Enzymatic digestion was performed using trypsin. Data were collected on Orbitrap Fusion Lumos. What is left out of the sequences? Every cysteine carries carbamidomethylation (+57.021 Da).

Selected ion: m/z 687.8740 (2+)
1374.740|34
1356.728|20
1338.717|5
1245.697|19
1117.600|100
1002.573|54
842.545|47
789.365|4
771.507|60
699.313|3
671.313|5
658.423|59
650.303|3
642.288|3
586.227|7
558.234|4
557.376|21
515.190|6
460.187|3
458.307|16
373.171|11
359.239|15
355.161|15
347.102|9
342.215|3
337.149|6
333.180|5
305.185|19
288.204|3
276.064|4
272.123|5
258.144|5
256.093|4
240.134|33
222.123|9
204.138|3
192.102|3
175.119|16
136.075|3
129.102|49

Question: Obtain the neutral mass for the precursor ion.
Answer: Applying (m/z − 1.00728) × 2 yields 1373.733 Da.

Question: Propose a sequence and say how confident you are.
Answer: EKDCALTVVALR
Match probability: 0.99

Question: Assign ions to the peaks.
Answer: 175.119: y1; 288.204: y2; 359.239: y3; 458.307: y4; 557.376: y5; 658.423: y6; 771.507: y7; 842.545: y8; 1002.573: y9; 1117.600: y10; 1245.697: y11; 258.144: b2; 373.171: b3; 342.215: y3-NH3; 240.134: b2-H2O; 355.161: b3-H2O; 515.190: b4-H2O; 586.227: b5-H2O; 699.313: b6-H2O; 1374.740: precursor; 276.064: int(DC); 347.102: int(DCA); 460.187: int(DCAL)

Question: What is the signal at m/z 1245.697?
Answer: The ion observed at m/z 1245.697 is y11. It represents the last 11 residues (KDCALTVVALR), charge 1+.

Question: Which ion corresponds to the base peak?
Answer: At m/z 1117.600 the ion is y10, which denotes the last 10 residues (DCALTVVALR), charge 1+.